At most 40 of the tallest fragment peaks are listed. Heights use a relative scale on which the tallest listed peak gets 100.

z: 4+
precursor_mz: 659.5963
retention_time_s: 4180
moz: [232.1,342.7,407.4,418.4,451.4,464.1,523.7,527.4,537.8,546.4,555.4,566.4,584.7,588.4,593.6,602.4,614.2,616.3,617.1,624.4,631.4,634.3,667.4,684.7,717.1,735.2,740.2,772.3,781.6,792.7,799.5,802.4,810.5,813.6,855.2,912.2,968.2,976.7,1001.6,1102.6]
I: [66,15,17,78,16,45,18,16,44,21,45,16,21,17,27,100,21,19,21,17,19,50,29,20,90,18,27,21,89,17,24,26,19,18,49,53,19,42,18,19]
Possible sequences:
1. (itraq8)-LHEENFEVTTLRIDVSTDGR 99%
Modifications: an iTRAQ 8-plex tag on the N-terminus
Molecular formula: C106[13C]7H183N32[15N]O39
Calculated monoisotopic mass: 2634.3556 Da
Cleavages seen: 11 of 19
Stretches of unproven order: L11-D14, V15-D18, G19-R20
Peak assignments:
232.1  y2
634.3  y6
566.4  y10++
667.4  y12++
717.1  y13++
781.6  y14++
855.2  y15++
912.2  y16++
976.7  y17++
740.2  y19+++
418.4  b1
555.4  b2
342.7  b3++
407.4  b4++
464.1  b5++
537.8  b6++
602.4  b7++
802.4  b18+++
616.3  y6-H2O
527.4  a2
1001.6  b14++ or y9-NH3

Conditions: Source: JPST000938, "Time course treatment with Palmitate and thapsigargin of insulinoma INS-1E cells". The sample was prepared from Rattus rattus. Proteins digested, iTRAQ 8-plex labelled, pooled, fractionated by liquid chromatography (fractions each run separately), analysed by LC-MS/MS on LTQ Orbitrap Velos. Sample conditions: material: INS-1E insulinoma cells; strain: INS-1E. Protein cleavage by trypsin. MS/MS on LTQ Orbitrap Velos, fragmentation by CID. Fragments were measured at unit resolution, so match them within 0.5 m/z.